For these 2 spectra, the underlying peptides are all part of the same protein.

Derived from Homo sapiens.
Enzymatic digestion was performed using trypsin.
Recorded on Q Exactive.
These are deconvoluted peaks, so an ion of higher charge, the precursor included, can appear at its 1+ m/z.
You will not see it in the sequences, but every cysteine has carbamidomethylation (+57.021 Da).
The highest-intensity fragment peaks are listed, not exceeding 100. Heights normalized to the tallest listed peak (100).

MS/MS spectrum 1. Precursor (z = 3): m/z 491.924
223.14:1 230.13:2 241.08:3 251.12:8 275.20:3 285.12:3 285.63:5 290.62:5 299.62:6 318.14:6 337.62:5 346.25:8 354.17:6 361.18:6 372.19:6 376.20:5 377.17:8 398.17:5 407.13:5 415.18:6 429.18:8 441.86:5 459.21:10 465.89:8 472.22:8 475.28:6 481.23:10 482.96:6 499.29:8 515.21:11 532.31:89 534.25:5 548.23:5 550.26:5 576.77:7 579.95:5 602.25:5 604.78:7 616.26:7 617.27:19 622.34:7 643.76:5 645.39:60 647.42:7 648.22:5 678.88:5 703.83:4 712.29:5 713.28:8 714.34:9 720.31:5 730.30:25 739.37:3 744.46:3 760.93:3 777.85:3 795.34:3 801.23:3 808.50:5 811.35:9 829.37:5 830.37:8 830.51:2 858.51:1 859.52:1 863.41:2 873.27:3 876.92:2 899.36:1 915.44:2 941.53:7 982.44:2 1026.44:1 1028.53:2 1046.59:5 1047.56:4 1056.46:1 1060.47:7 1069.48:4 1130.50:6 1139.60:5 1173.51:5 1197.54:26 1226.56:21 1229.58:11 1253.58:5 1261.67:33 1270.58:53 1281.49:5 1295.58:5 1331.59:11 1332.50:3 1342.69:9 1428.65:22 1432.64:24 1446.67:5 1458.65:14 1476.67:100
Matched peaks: y3 +AKK at 346.25 | y4 +E at 475.28 | y5 +G at 532.31 | y6 +L at 645.39 | y7 +V at 744.46 | y8 +N at 858.51 | y10 +ST at 1046.59 | y12 +SQ at 1261.67 | b5 at 515.21 | b6 +T at 616.26 | b7 +N at 730.30 | b8 +V at 829.37 | y12-18^2 at 622.34 | b7-18 at 712.29 | b10-17 at 982.44
Match: DPSQSTNVLGEAKK (prob. 99%)

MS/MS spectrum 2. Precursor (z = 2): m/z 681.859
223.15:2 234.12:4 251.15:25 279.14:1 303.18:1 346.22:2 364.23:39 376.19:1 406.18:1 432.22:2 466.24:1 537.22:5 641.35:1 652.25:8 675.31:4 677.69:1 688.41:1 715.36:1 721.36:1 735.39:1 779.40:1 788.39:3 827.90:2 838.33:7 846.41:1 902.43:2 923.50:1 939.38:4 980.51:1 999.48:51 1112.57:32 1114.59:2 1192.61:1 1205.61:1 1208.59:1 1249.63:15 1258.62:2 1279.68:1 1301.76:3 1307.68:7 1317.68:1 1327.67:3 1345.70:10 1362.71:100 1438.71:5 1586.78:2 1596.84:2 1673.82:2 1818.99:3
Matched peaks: y2 +QR at 303.18 | y3 +E at 432.22 | y5 +NE at 675.31 | y6 +L at 788.39 | y7 +N at 902.43 | y8 +P at 999.48 | y9 +L at 1112.57 | y10 +H at 1249.63 | b2 +LH at 251.15 | b3 +L at 364.23 | b6 +PNL at 688.41 | b3-18 at 346.22 | a2 at 223.15 | precursor at 1362.71
Match: LHLPNLNEEQR (prob. 99%)

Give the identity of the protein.
Immunoglobulin G-binding protein A (spa, P38507, Staphylococcus aureus).

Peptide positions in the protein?
DPSQSTNVLGEAKK (132-145), LHLPNLNEEQR (228-238).

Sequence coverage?
Coverage 5% (25/508 residues).